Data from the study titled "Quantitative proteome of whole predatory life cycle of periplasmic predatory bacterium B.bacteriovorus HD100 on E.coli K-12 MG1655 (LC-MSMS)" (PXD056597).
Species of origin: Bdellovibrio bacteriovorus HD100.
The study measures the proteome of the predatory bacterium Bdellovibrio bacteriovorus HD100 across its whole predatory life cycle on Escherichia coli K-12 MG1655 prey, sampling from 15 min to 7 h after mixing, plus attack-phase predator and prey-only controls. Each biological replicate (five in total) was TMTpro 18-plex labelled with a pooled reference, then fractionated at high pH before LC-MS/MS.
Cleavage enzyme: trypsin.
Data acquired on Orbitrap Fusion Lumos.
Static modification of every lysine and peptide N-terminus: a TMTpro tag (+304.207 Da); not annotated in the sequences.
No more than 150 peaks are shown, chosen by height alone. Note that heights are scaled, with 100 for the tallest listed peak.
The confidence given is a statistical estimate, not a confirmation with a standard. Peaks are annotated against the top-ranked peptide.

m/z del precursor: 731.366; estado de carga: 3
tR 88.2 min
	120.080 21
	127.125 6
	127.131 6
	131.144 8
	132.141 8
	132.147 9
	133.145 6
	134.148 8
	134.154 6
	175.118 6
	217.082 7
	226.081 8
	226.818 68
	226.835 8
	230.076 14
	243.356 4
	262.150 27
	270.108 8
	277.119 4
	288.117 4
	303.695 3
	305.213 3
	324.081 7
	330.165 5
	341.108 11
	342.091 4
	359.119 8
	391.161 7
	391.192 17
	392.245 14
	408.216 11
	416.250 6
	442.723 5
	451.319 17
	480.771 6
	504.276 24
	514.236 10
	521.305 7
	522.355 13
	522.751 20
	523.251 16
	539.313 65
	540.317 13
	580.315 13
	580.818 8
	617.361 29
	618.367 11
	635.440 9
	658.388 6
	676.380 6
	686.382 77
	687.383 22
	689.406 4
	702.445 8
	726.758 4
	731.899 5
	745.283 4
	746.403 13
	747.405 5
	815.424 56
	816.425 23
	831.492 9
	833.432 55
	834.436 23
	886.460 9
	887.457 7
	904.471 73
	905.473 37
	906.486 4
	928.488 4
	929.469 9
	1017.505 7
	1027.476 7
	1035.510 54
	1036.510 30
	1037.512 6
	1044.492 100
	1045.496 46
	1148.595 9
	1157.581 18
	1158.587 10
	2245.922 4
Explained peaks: 175.118 is y1 +R; 262.150 is y2 +S; 391.192 is y3 +E; 504.276 is y4 +L; 617.361 is y5 +L; 746.403 is y6 +E; 833.432 is y7 +S; 904.471 is y8 +A; 1035.510 is y9 +M; 1148.595 is y10 +L; 392.245 is b1 +S; 539.313 is b2 +F; 686.382 is b3 +F; 815.424 is b4 +E; 929.469 is b5 +N; 1044.492 is b6 +D; 1157.581 is b7 +L; 408.216 is y7-H2O++; 886.460 is y8-H2O; 1017.505 is y9-H2O; 521.305 is b2-H2O; 658.388 is a3; 217.082 is int SE; 230.076 is int ND; 270.108 is int ASE-H2O; 277.119 is int FE; 288.117 is int ASE; 330.165 is int SEL; 341.108 is int END-H2O; 359.119 is int END; 391.161 is int FEN; 120.080 is F immonium; 305.213 is tag ion; 127.125 is reporter; 127.131 is reporter; 131.144 is reporter; 132.141 is reporter; 132.147 is reporter; 133.145 is reporter; 134.148 is reporter; 134.154 is reporter; 540.317 is b2 M+1; 618.367 is y5 M+1; 687.383 is b3 M+1; 747.405 is y6 M+1; 816.425 is b4 M+1; 834.436 is y7 M+1; 887.457 is y8-H2O M+1; 905.473 is y8 M+1; 1036.510 is y9 M+1; 1037.512 is y9 M+2; 1045.496 is b6 M+1; 1158.587 is b7 M+1
Proposed peptide: SFFENDLMASELLESR
Confidence: 0.99
Chemical formula: C90[13C]7H151N21[15N]2O32S
Theoretical neutral mass: 2191.0792 Da
Intensity explained: 79%
Bonds covered: 15 of 15
Source protein: Protease heat shock protein (htpx, Q6MJH9)
Residues: 193-208
Species: Bdellovibrio bacteriovorus